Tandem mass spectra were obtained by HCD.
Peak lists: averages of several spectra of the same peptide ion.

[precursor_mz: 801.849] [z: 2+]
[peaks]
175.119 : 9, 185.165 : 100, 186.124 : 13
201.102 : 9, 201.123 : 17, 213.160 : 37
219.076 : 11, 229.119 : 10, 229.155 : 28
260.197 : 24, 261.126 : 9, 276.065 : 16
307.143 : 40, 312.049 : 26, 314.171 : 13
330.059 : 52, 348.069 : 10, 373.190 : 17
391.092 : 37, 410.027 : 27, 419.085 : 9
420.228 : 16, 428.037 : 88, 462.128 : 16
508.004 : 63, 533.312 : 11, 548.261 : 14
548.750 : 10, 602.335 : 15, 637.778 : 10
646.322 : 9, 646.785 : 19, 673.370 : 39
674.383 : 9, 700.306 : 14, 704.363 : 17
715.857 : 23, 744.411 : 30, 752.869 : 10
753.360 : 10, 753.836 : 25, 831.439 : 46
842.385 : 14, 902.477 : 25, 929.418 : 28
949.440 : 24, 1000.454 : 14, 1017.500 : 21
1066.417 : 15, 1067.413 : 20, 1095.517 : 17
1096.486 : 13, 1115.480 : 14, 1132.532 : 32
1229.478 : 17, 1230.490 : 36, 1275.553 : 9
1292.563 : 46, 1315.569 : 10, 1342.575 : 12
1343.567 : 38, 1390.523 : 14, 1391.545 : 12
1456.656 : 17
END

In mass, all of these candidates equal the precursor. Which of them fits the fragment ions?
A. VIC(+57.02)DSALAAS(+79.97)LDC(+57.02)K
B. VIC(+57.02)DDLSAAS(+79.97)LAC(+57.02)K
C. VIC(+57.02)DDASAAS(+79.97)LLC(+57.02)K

VIC(+57.02)DDASAAS(+79.97)LLC(+57.02)K (C). Matched b and y ions per candidate: 6 for A, 7 for B and 10 for C.

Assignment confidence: very strong, 99%
Peak assignments:
- 185.165: a2
- 213.160: b2
- 276.065: internal-C(+57.02)D
- 307.143: y2
- 373.190: b3
- 391.092: internal-C(+57.02)DD
- 420.228: y3
- 462.128: internal-C(+57.02)DDA
- 533.312: y4
- 602.335: y5-H3PO4
- 646.785: y12-H3PO4(2+)
- 673.370: y6-H3PO4
- 674.383: y6-H3PO4+i
- 700.306: y5
- 744.411: y7-H3PO4
- 831.439: y8-H3PO4
- 842.385: y7
- 902.477: y9-H3PO4
- 929.418: y8
- 1000.454: y9
- 1017.500: y10-H3PO4
- 1115.480: y10
- 1132.532: y11-H3PO4
- 1292.563: y12-H3PO4